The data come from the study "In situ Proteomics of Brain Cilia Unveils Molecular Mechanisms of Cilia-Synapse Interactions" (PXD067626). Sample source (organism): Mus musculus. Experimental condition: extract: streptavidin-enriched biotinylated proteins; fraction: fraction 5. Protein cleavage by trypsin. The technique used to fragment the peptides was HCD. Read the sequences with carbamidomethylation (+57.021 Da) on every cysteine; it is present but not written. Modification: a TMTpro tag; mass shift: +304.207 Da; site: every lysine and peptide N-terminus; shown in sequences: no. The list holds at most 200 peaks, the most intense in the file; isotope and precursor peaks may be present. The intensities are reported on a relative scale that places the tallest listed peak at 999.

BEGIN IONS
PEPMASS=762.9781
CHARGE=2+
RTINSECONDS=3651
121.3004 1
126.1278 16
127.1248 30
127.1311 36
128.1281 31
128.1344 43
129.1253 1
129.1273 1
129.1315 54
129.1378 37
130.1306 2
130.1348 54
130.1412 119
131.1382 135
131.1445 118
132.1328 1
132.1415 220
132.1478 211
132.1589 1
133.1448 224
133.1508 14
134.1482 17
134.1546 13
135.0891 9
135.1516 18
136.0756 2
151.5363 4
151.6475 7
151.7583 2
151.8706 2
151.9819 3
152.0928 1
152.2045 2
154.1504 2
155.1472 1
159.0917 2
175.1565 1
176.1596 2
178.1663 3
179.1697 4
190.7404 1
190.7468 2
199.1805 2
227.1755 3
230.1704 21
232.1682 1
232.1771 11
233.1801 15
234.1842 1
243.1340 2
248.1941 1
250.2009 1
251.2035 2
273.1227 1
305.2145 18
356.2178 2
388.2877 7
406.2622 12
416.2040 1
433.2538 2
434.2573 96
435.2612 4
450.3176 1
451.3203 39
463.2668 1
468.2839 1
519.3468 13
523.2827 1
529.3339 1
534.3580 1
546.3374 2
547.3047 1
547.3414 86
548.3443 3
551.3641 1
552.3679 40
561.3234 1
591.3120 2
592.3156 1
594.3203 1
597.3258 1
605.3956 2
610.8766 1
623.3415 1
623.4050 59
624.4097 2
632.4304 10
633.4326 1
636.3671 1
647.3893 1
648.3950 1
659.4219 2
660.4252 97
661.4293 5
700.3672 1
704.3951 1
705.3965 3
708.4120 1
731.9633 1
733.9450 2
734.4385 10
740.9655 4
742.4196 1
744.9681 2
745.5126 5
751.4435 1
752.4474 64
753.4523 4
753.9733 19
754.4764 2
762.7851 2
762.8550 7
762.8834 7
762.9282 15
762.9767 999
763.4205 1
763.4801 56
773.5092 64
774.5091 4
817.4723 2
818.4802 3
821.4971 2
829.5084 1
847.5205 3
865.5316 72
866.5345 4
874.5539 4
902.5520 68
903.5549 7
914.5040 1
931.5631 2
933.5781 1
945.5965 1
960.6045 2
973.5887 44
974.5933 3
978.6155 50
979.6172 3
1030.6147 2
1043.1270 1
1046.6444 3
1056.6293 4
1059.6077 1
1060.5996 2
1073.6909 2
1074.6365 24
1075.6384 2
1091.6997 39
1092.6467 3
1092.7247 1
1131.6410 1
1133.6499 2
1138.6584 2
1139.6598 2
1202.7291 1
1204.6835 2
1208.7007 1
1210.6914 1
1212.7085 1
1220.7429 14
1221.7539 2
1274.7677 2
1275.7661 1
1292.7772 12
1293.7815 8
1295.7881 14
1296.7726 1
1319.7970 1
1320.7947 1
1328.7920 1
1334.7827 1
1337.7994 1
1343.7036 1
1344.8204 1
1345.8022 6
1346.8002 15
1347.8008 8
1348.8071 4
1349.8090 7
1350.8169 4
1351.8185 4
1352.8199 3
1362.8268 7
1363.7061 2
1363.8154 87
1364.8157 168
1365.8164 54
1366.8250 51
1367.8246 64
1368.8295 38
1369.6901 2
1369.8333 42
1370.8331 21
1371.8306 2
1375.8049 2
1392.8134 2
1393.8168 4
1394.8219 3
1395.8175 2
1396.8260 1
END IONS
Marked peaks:
126.1278  tag reporter
127.1248  tag reporter
127.1311  tag reporter
128.1281  tag reporter
128.1344  tag reporter
129.1253  tag reporter
129.1273  tag reporter
129.1315  tag reporter
129.1378  tag reporter
130.1306  tag reporter
130.1348  tag reporter
130.1412  tag reporter
131.1382  tag reporter
131.1445  tag reporter
132.1415  tag reporter
132.1478  tag reporter
133.1448  tag reporter
133.1508  tag reporter
134.1482  tag reporter
134.1546  tag reporter
135.1516  tag reporter
199.1805  internal-II-CO
227.1755  internal-II
243.1340  internal-IE
305.2145  whole tag
356.2178  internal-IIE
406.2622  a1
434.2573  b1
435.2612  b1 isotope
451.3203  y1
519.3468  a2
529.3339  b2-H2O
534.3580  y2-H2O
547.3414  b2
548.3443  b2 isotope
552.3679  y2
605.3956  y3-H2O
623.4050  y3
624.4097  y3 isotope
632.4304  a3
633.4326  a3 isotope
660.4252  b3
661.4293  b3 isotope
734.4385  y4-H2O
745.5126  a4
752.4474  y4
753.4523  y4 isotope
753.9733  precursor-H2O 2+
754.4764  precursor-H2O 2+ isotope
762.9767  precursor 2+
763.4801  precursor 2+ isotope
773.5092  b4
774.5091  b4 isotope
847.5205  y5-H2O
865.5316  y5
866.5345  y5 isotope
874.5539  a5
902.5520  b5
903.5549  b5 isotope
945.5965  a6
960.6045  y6-H2O
973.5887  b6
974.5933  b6 isotope
978.6155  y6
979.6172  y6 isotope
1046.6444  a7
1056.6293  b7-H2O
1073.6909  y7-H2O
1074.6365  b7
1075.6384  b7 isotope
1091.6997  y7
Candidate peptides:
1. EIIIEATK | very strong
Elemental formula: C57[13C]14H123N11[15N]4O20
Precursor mass error: -0.2 ppm
Bonds covered: 7 of 7
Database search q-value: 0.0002
Source protein: Exocyst complex component 8 (Exoc8, Q6PGF7)
Residues: 551-558
Protein's organism: Mus musculus
Precursor neutral mass: 1523.942 Da